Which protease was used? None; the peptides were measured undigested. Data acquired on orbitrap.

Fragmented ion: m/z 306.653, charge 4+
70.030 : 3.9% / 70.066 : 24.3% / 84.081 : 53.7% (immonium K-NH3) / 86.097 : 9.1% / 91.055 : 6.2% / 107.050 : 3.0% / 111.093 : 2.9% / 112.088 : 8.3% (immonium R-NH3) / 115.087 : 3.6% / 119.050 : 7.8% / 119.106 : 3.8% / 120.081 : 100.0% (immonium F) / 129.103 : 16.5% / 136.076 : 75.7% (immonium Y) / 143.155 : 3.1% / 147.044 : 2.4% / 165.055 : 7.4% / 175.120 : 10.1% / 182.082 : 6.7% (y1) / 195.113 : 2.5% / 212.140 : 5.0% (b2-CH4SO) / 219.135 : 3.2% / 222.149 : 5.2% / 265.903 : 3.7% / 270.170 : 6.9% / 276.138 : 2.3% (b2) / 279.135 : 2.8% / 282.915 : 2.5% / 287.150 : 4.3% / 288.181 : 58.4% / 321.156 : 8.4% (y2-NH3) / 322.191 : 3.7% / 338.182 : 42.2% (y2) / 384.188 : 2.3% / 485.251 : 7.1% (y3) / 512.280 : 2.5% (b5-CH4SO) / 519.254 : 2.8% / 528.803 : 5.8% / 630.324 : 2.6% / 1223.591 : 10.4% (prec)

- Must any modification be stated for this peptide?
  Yes, it carries oxidation on M2.

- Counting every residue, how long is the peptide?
  9 residues.

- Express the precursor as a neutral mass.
  A neutral mass of 1222.583 Da follows from (m/z − 1.00728) × 4.

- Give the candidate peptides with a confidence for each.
  1. KM(ox)KGDYFRY (prob. 99%)